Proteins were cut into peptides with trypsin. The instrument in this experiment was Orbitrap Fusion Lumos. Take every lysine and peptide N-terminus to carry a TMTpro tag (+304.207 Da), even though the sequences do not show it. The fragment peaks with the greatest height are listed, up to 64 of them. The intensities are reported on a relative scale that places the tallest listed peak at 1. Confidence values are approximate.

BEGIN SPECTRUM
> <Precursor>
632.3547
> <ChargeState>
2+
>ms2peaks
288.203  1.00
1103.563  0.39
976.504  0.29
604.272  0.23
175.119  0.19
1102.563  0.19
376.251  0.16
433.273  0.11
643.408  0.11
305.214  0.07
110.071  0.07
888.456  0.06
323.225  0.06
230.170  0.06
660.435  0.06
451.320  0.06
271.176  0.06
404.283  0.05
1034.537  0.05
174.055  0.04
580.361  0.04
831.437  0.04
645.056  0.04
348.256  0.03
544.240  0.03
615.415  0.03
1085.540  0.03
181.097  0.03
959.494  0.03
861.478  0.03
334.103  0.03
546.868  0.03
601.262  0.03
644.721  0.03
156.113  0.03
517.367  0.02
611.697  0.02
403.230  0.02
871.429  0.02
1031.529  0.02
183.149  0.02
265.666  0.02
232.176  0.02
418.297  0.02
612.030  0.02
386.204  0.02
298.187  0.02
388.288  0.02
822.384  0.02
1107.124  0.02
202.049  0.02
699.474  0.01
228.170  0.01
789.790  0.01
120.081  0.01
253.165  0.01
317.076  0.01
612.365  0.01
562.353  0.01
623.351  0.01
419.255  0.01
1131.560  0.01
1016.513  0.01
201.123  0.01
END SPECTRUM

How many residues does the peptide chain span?
Residue count: 8.

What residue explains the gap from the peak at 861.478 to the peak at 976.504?
Between the peaks lies a gap of 115.026, matching aspartate (D), for which the residue mass is 115.027.

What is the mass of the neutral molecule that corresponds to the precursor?
It comes to 1262.695 Da, via (m/z − 1.00728) × 2.

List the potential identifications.
AGPIW[Dioxidation]DLR (prob. 90%)

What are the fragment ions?
175.12 is y1; 288.20 is y2; 403.23 is y3; 831.44 is y6; 888.46 is y7; 376.25 is b1; 433.27 is b2; 643.41 is b4; 861.48 is b5; 976.50 is b6; 271.18 is y2-NH3; 386.20 is y3-NH3; 604.27 is y4-NH3; 871.43 is y7-NH3; 348.26 is a1; 615.42 is a4; 623.35 is p-H2O++; 334.10 is int W[Dioxidation]D; 544.24 is int PIW[Dioxidation]D; 305.21 is whole tag

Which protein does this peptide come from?
Heterogeneous nuclear ribonucleoprotein Q (Syncrip, Q7TMK9), residues 185 to 192 (shared; other genes: 1).

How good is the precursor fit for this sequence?
With a calculated m/z of 632.3545, the error comes to +0.4 ppm.